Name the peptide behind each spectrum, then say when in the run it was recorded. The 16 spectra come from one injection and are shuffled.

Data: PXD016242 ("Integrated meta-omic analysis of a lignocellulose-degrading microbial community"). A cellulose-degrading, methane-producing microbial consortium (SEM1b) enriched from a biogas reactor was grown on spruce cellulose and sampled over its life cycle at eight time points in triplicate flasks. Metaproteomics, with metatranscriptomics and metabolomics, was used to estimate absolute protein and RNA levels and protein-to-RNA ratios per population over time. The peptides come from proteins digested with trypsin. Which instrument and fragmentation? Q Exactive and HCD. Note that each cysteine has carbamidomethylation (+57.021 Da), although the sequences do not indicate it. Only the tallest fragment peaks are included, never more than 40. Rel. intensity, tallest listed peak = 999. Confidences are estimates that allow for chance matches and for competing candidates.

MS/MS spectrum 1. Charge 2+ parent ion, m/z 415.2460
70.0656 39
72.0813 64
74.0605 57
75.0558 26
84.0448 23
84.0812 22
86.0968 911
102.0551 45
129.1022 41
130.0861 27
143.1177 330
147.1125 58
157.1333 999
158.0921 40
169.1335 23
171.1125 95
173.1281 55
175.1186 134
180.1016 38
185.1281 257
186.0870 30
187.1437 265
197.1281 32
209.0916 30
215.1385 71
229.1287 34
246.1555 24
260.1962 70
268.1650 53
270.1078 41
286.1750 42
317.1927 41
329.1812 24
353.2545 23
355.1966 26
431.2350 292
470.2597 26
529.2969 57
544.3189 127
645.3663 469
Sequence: AITINAAR
Probability: 0.90
Marked peaks:
immonium T: 74.0605
immonium L/I: 86.0968
a2: 157.1333
y1-NH3: 158.0921
y1: 175.1186
b2: 185.1281
int. NA: 186.0870
int. IT-CO: 187.1437
int. IT-H2O: 197.1281
int. IT: 215.1385
y2-NH3: 229.1287
y2: 246.1555
b3-H2O: 268.1650
b3: 286.1750
y3: 317.1927
int. TIN: 329.1812
y4: 431.2350
y5: 544.3189
y6: 645.3663
Eluted at 12.6 min

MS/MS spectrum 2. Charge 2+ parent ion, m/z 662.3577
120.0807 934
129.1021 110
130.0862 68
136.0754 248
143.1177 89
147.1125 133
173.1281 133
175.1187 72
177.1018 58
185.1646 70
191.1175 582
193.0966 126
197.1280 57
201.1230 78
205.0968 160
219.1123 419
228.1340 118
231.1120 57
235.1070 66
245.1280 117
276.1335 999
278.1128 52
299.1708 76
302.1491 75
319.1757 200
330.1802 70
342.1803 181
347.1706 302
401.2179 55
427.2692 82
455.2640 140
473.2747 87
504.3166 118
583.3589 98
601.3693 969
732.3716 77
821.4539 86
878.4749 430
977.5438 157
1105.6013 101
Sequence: AFGAVGGYPPFIK
Probability: 0.99
Marked peaks:
immonium F: 120.0807
y1-H2O: 129.1021
y1-NH3: 130.0862
immonium Y: 136.0754
y1: 147.1125
int. FG-CO: 177.1018
a2: 191.1175
int. FG: 205.0968
b2: 219.1123
int. GAV: 228.1340
int. PF: 245.1280
b3: 276.1335
int. GGY: 278.1128
a4: 319.1757
int. PPF: 342.1803
b4: 347.1706
int. PPFI: 455.2640
y4: 504.3166
y5: 601.3693
y7: 821.4539
y8: 878.4749
y9: 977.5438
y11: 1105.6013
Eluted at 31.1 min

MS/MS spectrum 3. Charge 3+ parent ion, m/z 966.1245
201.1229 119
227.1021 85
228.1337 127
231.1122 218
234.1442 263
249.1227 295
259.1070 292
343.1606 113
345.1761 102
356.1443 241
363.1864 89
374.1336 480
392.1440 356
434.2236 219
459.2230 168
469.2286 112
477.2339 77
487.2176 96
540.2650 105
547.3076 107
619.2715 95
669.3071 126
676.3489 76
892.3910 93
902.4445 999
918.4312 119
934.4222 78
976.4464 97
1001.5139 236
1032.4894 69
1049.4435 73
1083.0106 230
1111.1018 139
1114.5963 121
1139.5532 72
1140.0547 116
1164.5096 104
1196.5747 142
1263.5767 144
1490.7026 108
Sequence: EFDINITIDHCTEGHLVPEEIAESK
Probability: 0.99
Marked peaks:
int. PE: 227.1021
int. IN: 228.1337
y2: 234.1442
a2: 249.1227
b2-H2O: 259.1070
int. DIN: 343.1606
y3-H2O: 345.1761
int. PEE: 356.1443
y3: 363.1864
b3-H2O: 374.1336
b3: 392.1440
y4: 434.2236
int. PEEI: 469.2286
b4-H2O: 487.2176
int. PEEIA: 540.2650
y5: 547.3076
b5: 619.2715
int. PEEIAE: 669.3071
y6: 676.3489
y8: 902.4445
y16²⁺: 918.4312
y9: 1001.5139
y18²⁺: 1032.4894
y19²⁺: 1083.0106
y10: 1114.5963
y20²⁺: 1139.5532
y20²⁺ isotope: 1140.0547
y21²⁺: 1196.5747
Eluted at 30.7 min

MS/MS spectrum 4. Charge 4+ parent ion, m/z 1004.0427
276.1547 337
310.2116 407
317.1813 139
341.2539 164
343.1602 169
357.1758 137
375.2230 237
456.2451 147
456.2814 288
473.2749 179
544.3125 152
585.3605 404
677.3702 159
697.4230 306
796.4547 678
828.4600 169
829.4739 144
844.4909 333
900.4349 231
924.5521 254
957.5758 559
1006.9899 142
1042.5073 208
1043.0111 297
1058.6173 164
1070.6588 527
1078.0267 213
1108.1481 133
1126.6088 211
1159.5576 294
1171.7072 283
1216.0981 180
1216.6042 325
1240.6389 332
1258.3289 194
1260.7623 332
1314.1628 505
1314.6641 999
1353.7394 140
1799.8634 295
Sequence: KIVDQLFLLTSKPVLYAANVSEDDINSDKPNPLVEK
Probability: 0.99
Marked peaks:
y2: 276.1547
int. PVL: 310.2116
int. TSK: 317.1813
b3: 341.2539
int. VDQ: 343.1602
int. DQL: 357.1758
y3: 375.2230
int. IVDQ: 456.2451
b4: 456.2814
int. PVLY: 473.2749
int. PVLYA: 544.3125
y5: 585.3605
y12²⁺: 677.3702
b6: 697.4230
y7: 796.4547
b7: 844.4909
y16²⁺: 900.4349
y8: 924.5521
b8: 957.5758
y18²⁺: 1006.9899
y19²⁺: 1042.5073
y19²⁺ isotope: 1043.0111
b9: 1070.6588
y20²⁺: 1078.0267
y10: 1126.6088
y21²⁺: 1159.5576
b10: 1171.7072
y22²⁺: 1216.0981
y22²⁺ isotope: 1216.6042
y24²⁺: 1314.1628
y24²⁺ isotope: 1314.6641
y12: 1353.7394
y16: 1799.8634
Eluted at 40.9 min

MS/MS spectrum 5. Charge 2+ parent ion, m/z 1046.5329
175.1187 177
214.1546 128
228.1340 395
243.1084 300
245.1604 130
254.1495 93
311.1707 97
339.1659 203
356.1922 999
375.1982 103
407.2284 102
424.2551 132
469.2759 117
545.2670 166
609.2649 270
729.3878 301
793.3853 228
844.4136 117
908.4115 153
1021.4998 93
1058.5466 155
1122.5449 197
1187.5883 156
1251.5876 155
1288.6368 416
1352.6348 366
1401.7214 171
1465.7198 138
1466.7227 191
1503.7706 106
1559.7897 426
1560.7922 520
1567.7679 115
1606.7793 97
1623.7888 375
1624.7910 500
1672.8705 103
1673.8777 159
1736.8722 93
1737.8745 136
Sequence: LNQIGTLTETLDAISM(+15.99)AER
Probability: 0.99
Marked peaks:
y1: 175.1187
b2: 228.1340
int. NQ: 243.1084
b3-NH3: 339.1659
b3: 356.1922
y3: 375.1982
b4: 469.2759
y5-CH4SO: 545.2670
y5: 609.2649
y7-CH4SO: 729.3878
y7: 793.3853
y8-CH4SO: 844.4136
y8: 908.4115
y9: 1021.4998
y10-CH4SO: 1058.5466
y10: 1122.5449
y11-CH4SO: 1187.5883
y11: 1251.5876
y12-CH4SO: 1288.6368
y12: 1352.6348
y13-CH4SO: 1401.7214
y13: 1465.7198
y13 isotope: 1466.7227
y15-CH4SO: 1559.7897
y15-CH4SO isotope: 1560.7922
y15: 1623.7888
y15 isotope: 1624.7910
y16-CH4SO: 1672.8705
y16-CH4SO isotope: 1673.8777
y16: 1736.8722
y16 isotope: 1737.8745
Eluted at 46.5 min

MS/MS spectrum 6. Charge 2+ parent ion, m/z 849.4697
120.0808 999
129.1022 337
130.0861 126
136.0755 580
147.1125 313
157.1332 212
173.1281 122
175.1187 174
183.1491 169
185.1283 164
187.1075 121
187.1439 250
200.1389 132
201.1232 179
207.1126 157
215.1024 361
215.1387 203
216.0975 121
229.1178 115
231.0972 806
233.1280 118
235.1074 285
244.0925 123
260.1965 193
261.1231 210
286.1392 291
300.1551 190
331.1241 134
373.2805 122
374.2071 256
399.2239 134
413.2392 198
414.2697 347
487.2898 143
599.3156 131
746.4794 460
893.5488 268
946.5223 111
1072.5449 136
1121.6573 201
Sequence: VDFSQDLFPYLLLK
Probability: 0.90
Marked peaks:
immonium F: 120.0808
y1-H2O: 129.1022
y1-NH3: 130.0861
immonium Y: 136.0755
y1: 147.1125
a2: 187.1075
b2: 215.1024
y2: 260.1965
int. SQD: 331.1241
y3: 373.2805
int. PYL: 374.2071
int. PYLL: 487.2898
y6: 746.4794
y7: 893.5488
y9: 1121.6573
Eluted at 60.8 min

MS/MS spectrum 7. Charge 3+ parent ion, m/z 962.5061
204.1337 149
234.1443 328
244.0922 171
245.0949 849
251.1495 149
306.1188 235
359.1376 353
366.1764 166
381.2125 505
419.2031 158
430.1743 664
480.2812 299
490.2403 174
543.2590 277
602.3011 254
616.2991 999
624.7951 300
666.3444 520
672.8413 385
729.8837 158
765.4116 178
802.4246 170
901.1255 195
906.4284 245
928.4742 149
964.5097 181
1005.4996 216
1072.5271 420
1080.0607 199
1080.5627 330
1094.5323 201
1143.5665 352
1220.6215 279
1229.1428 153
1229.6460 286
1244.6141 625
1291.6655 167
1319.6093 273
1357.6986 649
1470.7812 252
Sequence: AIPM(+15.99)NAISFFGLHIITAGSYVGEVFSK
Probability: 0.99
Marked peaks:
y2: 234.1443
int. PM(+15.99): 245.0949
int. LH: 251.1495
int. PM(+15.99)N: 359.1376
y3: 381.2125
int. PM(+15.99)NA: 430.1743
y4: 480.2812
b5: 543.2590
y6: 666.3444
y7: 765.4116
y25³⁺: 901.1255
y8: 928.4742
y10: 1072.5271
y20²⁺: 1080.0607
y20²⁺ isotope: 1080.5627
y11: 1143.5665
y23-NH3²⁺: 1220.6215
y23²⁺: 1229.1428
y23²⁺ isotope: 1229.6460
y12: 1244.6141
y13: 1357.6986
y14: 1470.7812
Eluted at 56.6 min

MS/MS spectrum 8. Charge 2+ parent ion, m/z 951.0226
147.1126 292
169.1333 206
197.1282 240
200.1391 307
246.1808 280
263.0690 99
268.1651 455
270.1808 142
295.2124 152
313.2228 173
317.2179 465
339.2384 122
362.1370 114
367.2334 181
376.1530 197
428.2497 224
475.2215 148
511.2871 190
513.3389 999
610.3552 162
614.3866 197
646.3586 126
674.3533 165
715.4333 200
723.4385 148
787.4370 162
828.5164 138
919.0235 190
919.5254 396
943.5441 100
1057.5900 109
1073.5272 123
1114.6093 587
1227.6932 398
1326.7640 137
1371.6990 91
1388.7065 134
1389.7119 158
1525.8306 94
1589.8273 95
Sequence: AKLDM(+15.99)VLGNDITTPVAVK
Probability: 0.99
Marked peaks:
y1: 147.1126
int. PV-CO: 169.1333
int. PV: 197.1282
b2: 200.1391
y2: 246.1808
int. DM(+15.99): 263.0690
int. PVA: 268.1651
int. VLG: 270.1808
b3-H2O: 295.2124
b3: 313.2228
y3: 317.2179
int. DM(+15.99)V: 362.1370
int. PVAV: 367.2334
int. LDM(+15.99): 376.1530
b4: 428.2497
int. LDM(+15.99)V: 475.2215
b5-CH4SO: 511.2871
y5: 513.3389
b6-CH4SO: 610.3552
y6: 614.3866
a6: 646.3586
b6: 674.3533
y7: 715.4333
b7-CH4SO: 723.4385
b7: 787.4370
y8: 828.5164
p-CH4SO²⁺: 919.0235
p-CH4SO²⁺ isotope: 919.5254
y9: 943.5441
y10: 1057.5900
b10: 1073.5272
y11: 1114.6093
y12: 1227.6932
y13: 1326.7640
b13: 1388.7065
b13 isotope: 1389.7119
Eluted at 22.5 min

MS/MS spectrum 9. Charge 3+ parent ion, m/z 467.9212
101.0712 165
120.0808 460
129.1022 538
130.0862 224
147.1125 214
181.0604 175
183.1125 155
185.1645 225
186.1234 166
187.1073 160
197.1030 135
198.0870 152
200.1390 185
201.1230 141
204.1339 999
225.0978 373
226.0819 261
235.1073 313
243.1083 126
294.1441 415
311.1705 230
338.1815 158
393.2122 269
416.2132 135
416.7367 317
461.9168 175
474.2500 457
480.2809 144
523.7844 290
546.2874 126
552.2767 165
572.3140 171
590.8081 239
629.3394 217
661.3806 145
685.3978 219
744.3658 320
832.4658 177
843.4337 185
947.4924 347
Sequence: QNIVDFLRPDGK
Probability: 0.99
Marked peaks:
a1: 101.0712
immonium F: 120.0808
y1-H2O: 129.1022
y1-NH3: 130.0862
y1: 147.1125
y2-H2O: 186.1234
y2-NH3: 187.1073
y2: 204.1339
b2-H2O: 225.0978
b2-NH3: 226.0819
b2: 243.1083
b3-H2O: 338.1815
y4: 416.2132
y7²⁺: 416.7367
p-H2O³⁺: 461.9168
y8²⁺: 474.2500
y9²⁺: 523.7844
b5-H2O: 552.2767
y5: 572.3140
b10-H2O²⁺: 590.8081
y6: 685.3978
y7: 832.4658
y8: 947.4924
Eluted at 23.9 min

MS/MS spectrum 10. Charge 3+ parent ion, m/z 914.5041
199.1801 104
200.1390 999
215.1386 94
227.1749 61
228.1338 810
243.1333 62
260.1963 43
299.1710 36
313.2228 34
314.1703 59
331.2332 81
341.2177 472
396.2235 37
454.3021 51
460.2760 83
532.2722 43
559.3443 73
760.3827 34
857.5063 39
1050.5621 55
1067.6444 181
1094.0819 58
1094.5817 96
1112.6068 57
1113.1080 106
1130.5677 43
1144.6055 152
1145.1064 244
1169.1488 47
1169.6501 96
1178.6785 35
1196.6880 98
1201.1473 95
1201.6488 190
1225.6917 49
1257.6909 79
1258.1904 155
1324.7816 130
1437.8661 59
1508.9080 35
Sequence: NIIITSSEVM(+15.99)EAIKEPINAIVEAIK
Probability: 0.99
Marked peaks:
int. II-CO: 199.1801
a2: 200.1390
int. IT: 215.1386
int. II: 227.1749
b2: 228.1338
y2: 260.1963
int. INA: 299.1710
a3: 313.2228
int. EAI: 314.1703
y3: 331.2332
b3: 341.2177
int. PINA: 396.2235
b4: 454.3021
y4: 460.2760
y5: 559.3443
y8: 857.5063
y19²⁺: 1050.5621
y10: 1067.6444
y20²⁺: 1094.0819
y20²⁺ isotope: 1094.5817
y21-CH4SO²⁺: 1112.6068
y21-CH4SO²⁺ isotope: 1113.1080
y21²⁺: 1144.6055
y21²⁺ isotope: 1145.1064
y22-CH4SO²⁺: 1169.1488
y22-CH4SO²⁺ isotope: 1169.6501
y11-H2O: 1178.6785
y11: 1196.6880
y22²⁺: 1201.1473
y22²⁺ isotope: 1201.6488
y23-CH4SO²⁺: 1225.6917
y23²⁺: 1257.6909
y23²⁺ isotope: 1258.1904
y12: 1324.7816
y13: 1437.8661
y14: 1508.9080
Eluted at 57.2 min

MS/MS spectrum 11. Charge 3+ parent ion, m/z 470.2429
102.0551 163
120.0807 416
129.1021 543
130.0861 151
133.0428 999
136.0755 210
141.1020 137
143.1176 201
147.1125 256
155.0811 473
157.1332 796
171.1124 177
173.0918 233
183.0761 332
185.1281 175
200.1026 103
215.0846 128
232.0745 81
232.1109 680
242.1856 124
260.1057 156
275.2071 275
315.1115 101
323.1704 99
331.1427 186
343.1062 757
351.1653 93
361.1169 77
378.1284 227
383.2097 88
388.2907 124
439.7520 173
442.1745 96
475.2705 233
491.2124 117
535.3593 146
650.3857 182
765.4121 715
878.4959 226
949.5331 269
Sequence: EACVAIDDFLKK
Probability: 0.99
Marked peaks:
a1: 102.0551
immonium F: 120.0807
y1-H2O: 129.1021
y1-NH3: 130.0861
immonium C(cam): 133.0428
int. VA-CO: 143.1176
y1: 147.1125
int. AI-CO: 157.1332
int. VA: 171.1124
a2: 173.0918
b2-H2O: 183.0761
int. AI: 185.1281
int. AC: 232.0745
int. CV-CO: 232.1109
int. LK: 242.1856
int. CV: 260.1057
y2: 275.2071
int. ACV: 331.1427
b3-H2O: 343.1062
b3: 361.1169
int. DDF: 378.1284
y6²⁺: 383.2097
y3: 388.2907
y7²⁺: 439.7520
b4-H2O: 442.1745
y8²⁺: 475.2705
int. IDDF: 491.2124
y4: 535.3593
y5: 650.3857
y6: 765.4121
y7: 878.4959
y8: 949.5331
Eluted at 22.1 min

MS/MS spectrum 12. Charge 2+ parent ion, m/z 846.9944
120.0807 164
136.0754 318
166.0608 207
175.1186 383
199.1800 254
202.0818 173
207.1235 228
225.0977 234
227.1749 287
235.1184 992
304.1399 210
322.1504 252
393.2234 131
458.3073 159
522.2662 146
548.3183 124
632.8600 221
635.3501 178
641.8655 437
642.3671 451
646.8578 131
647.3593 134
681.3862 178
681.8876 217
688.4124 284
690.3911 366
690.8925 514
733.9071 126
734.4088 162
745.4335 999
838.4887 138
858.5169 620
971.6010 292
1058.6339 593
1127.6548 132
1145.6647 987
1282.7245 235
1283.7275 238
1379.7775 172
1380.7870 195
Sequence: ILSPHSSLIGPVVAFR
Probability: 0.99
Marked peaks:
immonium F: 120.0807
y1: 175.1186
a2: 199.1800
int. PH-CO: 207.1235
int. HS: 225.0977
b2: 227.1749
int. PH: 235.1184
int. SPH-H2O: 304.1399
int. SPH: 322.1504
y3: 393.2234
int. PHSSL: 522.2662
b5: 548.3183
y12-H2O²⁺: 632.8600
b6: 635.3501
y12²⁺: 641.8655
y12²⁺ isotope: 642.3671
y13-H2O²⁺: 681.3862
y13-H2O²⁺ isotope: 681.8876
y6: 688.4124
y13²⁺: 690.3911
y13²⁺ isotope: 690.8925
y14²⁺: 733.9071
y14²⁺ isotope: 734.4088
y7: 745.4335
y8: 858.5169
y9: 971.6010
y10: 1058.6339
y11-H2O: 1127.6548
y11: 1145.6647
y12: 1282.7245
y12 isotope: 1283.7275
y13: 1379.7775
y13 isotope: 1380.7870
Eluted at 27.0 min

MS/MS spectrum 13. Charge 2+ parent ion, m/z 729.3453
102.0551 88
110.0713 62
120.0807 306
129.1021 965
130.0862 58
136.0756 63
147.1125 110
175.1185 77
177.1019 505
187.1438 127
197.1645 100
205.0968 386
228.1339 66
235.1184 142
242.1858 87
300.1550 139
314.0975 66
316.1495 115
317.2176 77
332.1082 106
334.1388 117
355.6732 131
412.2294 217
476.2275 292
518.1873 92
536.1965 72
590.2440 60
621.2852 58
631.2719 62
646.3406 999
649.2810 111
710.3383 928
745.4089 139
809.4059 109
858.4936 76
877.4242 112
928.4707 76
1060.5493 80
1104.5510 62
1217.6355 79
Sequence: GFESDLVPHPM(+15.99)GR
Probability: 0.99
Marked peaks:
immonium E: 102.0551
immonium H: 110.0713
immonium F: 120.0807
y1: 175.1185
a2: 177.1019
b2: 205.0968
int. PH: 235.1184
int. ESD-H2O: 314.0975
int. SDL: 316.1495
int. ESD: 332.1082
b3: 334.1388
y6²⁺: 355.6732
y4-CH4SO: 412.2294
y4: 476.2275
b5-H2O: 518.1873
b5: 536.1965
a6: 621.2852
b6-H2O: 631.2719
y6-CH4SO: 646.3406
b6: 649.2810
y6: 710.3383
y7-CH4SO: 745.4089
y7: 809.4059
y8-CH4SO: 858.4936
y10-CH4SO: 1060.5493
Eluted at 16.4 min

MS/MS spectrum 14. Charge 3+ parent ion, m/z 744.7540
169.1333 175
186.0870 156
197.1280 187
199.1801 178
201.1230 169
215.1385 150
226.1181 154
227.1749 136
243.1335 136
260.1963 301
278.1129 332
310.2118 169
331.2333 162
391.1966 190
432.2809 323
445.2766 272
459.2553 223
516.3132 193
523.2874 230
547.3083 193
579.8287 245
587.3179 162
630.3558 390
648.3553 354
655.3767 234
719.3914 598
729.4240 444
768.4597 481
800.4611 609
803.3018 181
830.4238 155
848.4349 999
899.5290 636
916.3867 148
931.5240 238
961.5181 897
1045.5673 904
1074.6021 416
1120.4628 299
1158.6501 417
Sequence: KTTQPVLYNILLEATDTALK
Probability: 0.99
Marked peaks:
int. PV-CO: 169.1333
int. PV: 197.1280
int. IL-CO: 199.1801
int. LE-CO: 215.1385
int. QP: 226.1181
int. IL: 227.1749
int. LE: 243.1335
y2: 260.1963
int. YN: 278.1129
int. PVL: 310.2118
y3: 331.2333
int. LYN: 391.1966
y4: 432.2809
b4: 459.2553
b9²⁺: 523.2874
y5: 547.3083
b10²⁺: 579.8287
int. PVLYN: 587.3179
y6: 648.3553
b6: 655.3767
y7: 719.3914
b7: 768.4597
y8-H2O: 830.4238
y8: 848.4349
b8: 931.5240
y9: 961.5181
b9: 1045.5673
y10: 1074.6021
b10: 1158.6501
Probably mixed in: SGETEDTTIADLVVAVNAGQIK (3+), giving y4 445.2766, y5 516.3132, y6 630.3558, y7 729.4240, y8 800.4611, y9 899.5290, b11 1120.4628
Eluted at 46.0 min

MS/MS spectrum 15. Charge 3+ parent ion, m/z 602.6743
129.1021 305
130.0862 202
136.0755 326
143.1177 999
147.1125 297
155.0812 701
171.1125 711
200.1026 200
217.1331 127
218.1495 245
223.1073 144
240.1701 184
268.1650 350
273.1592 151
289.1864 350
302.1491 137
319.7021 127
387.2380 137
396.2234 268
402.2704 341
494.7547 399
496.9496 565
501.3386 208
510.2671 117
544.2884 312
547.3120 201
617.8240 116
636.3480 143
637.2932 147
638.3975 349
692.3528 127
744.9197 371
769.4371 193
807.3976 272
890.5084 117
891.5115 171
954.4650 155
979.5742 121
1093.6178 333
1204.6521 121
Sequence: AVFPGIQGGPLMHVIAAK
Probability: 0.99
Marked peaks:
y1-H2O: 129.1021
y1-NH3: 130.0862
a2: 143.1177
y1: 147.1125
int. PG: 155.0812
b2: 171.1125
y2: 218.1495
int. PGI: 268.1650
y3: 289.1864
int. FPG: 302.1491
y6²⁺: 319.7021
int. PGIQ: 396.2234
y4: 402.2704
y15³⁺: 496.9496
y5: 501.3386
int. PGIQGG: 510.2671
y11²⁺: 547.3120
y6: 638.3975
y15²⁺: 744.9197
y7: 769.4371
y9: 979.5742
y11: 1093.6178
y12-NH3: 1204.6521
Eluted at 32.4 min

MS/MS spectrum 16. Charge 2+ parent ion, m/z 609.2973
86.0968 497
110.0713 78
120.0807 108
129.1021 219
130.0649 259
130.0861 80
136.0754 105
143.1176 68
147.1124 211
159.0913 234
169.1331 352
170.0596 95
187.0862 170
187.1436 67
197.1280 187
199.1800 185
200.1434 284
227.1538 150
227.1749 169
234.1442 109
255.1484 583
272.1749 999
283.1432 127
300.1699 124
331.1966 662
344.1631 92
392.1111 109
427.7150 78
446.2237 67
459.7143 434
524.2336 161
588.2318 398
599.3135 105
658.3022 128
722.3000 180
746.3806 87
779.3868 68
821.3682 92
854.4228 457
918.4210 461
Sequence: WLPVM(+15.99)EDPSK
Probability: 0.99
Marked peaks:
immonium L/I: 86.0968
y1-H2O: 129.1021
y1-NH3: 130.0861
y1: 147.1124
immonium W: 159.0913
int. PV-CO: 169.1331
int. PV: 197.1280
y2: 234.1442
a2: 272.1749
b2: 300.1699
y3: 331.1966
int. PVM(+15.99): 344.1631
int. M(+15.99)ED: 392.1111
y8-CH4SO²⁺: 427.7150
y4: 446.2237
y8²⁺: 459.7143
int. PVM(+15.99)ED: 588.2318
y6-CH4SO: 658.3022
y6: 722.3000
y7: 821.3682
y8-CH4SO: 854.4228
y8: 918.4210
Eluted at 18.1 min